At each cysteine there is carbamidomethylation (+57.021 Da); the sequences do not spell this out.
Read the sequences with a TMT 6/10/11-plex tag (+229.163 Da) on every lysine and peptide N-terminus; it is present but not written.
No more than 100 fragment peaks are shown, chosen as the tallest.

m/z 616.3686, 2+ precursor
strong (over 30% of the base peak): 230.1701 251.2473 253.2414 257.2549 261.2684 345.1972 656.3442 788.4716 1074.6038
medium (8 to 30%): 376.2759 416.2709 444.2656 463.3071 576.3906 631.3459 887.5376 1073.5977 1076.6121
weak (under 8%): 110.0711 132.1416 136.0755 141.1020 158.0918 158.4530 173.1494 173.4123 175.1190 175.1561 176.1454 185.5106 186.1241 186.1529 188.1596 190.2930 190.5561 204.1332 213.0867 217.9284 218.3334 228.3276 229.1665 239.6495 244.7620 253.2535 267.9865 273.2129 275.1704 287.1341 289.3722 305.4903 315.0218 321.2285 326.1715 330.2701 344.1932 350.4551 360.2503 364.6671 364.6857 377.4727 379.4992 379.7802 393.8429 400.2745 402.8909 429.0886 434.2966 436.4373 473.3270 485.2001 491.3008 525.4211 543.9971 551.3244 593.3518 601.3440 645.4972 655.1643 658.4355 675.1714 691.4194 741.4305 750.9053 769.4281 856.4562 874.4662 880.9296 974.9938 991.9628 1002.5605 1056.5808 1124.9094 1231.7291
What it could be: {"DVPDISK": 0.99}
Modified residues: only the fixed ones
Elemental formula: C49[13C]8H96N10[15N]2O17
Theoretical neutral mass: 1230.7225 Da
Precursor mass error: +0.1 ppm
Intensity explained: 36%
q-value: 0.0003
Protein: 5'-nucleotidase (MGAL_10B076097, A0A8B6C013)
Position in protein: 95-101
Species: Mytilus galloprovincialis
Precursor neutral mass: 1230.723 Da
Residues whose order the peaks leave open: none
Ions assigned:
230.1701  cleaved tag
326.1715  int PDI
345.1972  b1
376.2759  y1
416.2709  a2
444.2656  b2
463.3071  y2
576.3906  y3
656.3442  b4
691.4194  y4
741.4305  a5
769.4281  b5
788.4716  y5
856.4562  b6
887.5376  y6
1231.7291  p

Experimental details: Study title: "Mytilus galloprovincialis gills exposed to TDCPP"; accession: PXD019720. Sample species: Mytilus galloprovincialis. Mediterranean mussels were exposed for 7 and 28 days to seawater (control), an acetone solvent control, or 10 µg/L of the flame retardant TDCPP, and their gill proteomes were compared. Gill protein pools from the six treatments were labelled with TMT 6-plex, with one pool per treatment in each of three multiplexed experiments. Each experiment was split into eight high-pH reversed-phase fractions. Recorded for this sample: run type: fraction series; material: gills; mixed conditions: control, solvent control (acetone) and TDCPP 10 µg/L at 7 and 28 days; extract: high pH reversed-phase peptide fraction; fraction: fraction 4. The peptides result from digestion with trypsin. The mass spectrometer used for acquisition was LTQ Orbitrap Elite.